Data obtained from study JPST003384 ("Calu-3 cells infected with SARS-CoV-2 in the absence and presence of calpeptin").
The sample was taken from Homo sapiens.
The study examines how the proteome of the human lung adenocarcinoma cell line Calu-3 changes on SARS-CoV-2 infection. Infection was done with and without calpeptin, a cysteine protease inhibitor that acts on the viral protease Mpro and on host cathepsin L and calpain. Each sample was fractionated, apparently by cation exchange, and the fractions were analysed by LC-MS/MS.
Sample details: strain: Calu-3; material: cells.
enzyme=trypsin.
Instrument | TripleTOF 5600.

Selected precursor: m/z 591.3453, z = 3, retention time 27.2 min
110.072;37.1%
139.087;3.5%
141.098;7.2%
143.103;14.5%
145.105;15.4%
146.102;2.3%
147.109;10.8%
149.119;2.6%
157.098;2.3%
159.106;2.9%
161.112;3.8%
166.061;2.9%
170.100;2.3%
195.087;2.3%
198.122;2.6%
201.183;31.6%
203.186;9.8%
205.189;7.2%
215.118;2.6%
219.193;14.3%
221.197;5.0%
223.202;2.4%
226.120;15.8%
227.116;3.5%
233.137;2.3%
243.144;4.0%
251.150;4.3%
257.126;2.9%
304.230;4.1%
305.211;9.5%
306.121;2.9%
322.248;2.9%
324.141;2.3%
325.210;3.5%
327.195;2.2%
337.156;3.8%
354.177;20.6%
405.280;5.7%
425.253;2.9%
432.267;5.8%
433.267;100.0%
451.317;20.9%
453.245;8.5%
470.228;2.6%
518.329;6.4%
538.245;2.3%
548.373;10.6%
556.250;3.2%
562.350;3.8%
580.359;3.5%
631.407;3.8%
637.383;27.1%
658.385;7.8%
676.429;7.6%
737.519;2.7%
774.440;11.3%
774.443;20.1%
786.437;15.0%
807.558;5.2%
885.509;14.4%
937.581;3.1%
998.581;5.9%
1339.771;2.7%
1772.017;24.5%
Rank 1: [+304.2054]-QPQQVIHGEK[+304.2054]
Match confidence: 0.99
PTMs: an iTRAQ 8-plex tag on the N-terminus and an iTRAQ 8-plex tag on K10 | Formula: C64[13C]14H130N22[15N]2O22 | Calculated monoisotopic mass: 1771.0202 Da | Bond coverage: 8 of 9 | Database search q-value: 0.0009 | Protein: Integrin alpha-3 (ITGA3, P26006) | Location: 412-421 | Taxon: Homo sapiens | Order not fixed by the main ion series: P2-Q3
What each peak is:
110.072;37.1% = H immonium
139.087;3.5% = unassigned
141.098;7.2% = unassigned
143.103;14.5% = unassigned
145.105;15.4% = unassigned
146.102;2.3% = unassigned
147.109;10.8% = unassigned
149.119;2.6% = unassigned
157.098;2.3% = unassigned
159.106;2.9% = unassigned
161.112;3.8% = unassigned
166.061;2.9% = unassigned
170.100;2.3% = unassigned
195.087;2.3% = internal HG
198.122;2.6% = internal PQ-CO
201.183;31.6% = unassigned
203.186;9.8% = unassigned
205.189;7.2% = unassigned
215.118;2.6% = unassigned
219.193;14.3% = unassigned
221.197;5.0% = unassigned
223.202;2.4% = unassigned
226.120;15.8% = internal PQ
227.116;3.5% = unassigned
233.137;2.3% = unassigned
243.144;4.0% = unassigned
251.150;4.3% = internal IH
257.126;2.9% = internal QQ
304.230;4.1% = unassigned
305.211;9.5% = cleaved tag
306.121;2.9% = unassigned
322.248;2.9% = unassigned
324.141;2.3% = unassigned
325.210;3.5% = unassigned
327.195;2.2% = unassigned
337.156;3.8% = unassigned
354.177;20.6% = internal PQQ
405.280;5.7% = a1
425.253;2.9% = unassigned
432.267;5.8% = unassigned
433.267;100.0% = b1
451.317;20.9% = y1
453.245;8.5% = internal PQQV
470.228;2.6% = unassigned
518.329;6.4% = unassigned
538.245;2.3% = unassigned
548.373;10.6% = unassigned
556.250;3.2% = unassigned
562.350;3.8% = y2-H2O
580.359;3.5% = y2
631.407;3.8% = unassigned
637.383;27.1% = y3
658.385;7.8% = b3
676.429;7.6% = unassigned
737.519;2.7% = unassigned
774.440;11.3% = y4
774.443;20.1% = unassigned
786.437;15.0% = b4
807.558;5.2% = unassigned
885.509;14.4% = b5
937.581;3.1% = unassigned
998.581;5.9% = b6
1339.771;2.7% = y9
1772.017;24.5% = prec